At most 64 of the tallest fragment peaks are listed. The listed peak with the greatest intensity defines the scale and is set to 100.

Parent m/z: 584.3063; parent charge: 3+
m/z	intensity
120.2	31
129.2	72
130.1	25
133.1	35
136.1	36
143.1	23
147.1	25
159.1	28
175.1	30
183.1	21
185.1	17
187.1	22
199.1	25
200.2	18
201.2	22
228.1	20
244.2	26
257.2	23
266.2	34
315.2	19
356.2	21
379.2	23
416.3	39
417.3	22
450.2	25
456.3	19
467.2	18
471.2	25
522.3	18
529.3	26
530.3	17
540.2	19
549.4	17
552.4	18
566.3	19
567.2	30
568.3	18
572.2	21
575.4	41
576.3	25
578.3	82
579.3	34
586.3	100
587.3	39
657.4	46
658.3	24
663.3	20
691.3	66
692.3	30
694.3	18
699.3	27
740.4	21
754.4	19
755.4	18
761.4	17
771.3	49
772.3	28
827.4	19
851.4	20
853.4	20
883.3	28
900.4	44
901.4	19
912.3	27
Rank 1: (+57.02)-AHIAQLC(+57.02)ENAGLLQR, 0.50; alternatively AH(+57.02)IAQLC(+57.02)ENAGLLQR, 0.40
Protein: Clathrin heavy chain (A0A913Y4L1) | Position in protein: 612-626 | Organism: Exaiptasia diaphana
Explained peaks (top candidate): {"129.2": "b1", "175.1": "y1", "266.2": "b2", "379.2": "b3", "416.3": "y3", "450.2": "b4", "529.3": "y4", "586.3": "y5", "657.4": "y6", "658.3": "y6 isotope", "663.3": "a6", "691.3": "b6", "692.3": "b6 isotope", "754.4": "y7-NH3", "771.3": "y7", "772.3": "y7 isotope", "851.4": "b7", "900.4": "y8", "901.4": "y8 isotope"}

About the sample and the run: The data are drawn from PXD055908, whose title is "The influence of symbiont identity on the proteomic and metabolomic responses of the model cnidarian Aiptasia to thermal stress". Taxonomy: Exaiptasia diaphana. Peptides were generated by digestion with trypsin. Acquired on Orbitrap Fusion Lumos with HCD. Fragments were measured at unit resolution, so match them within 0.5 m/z.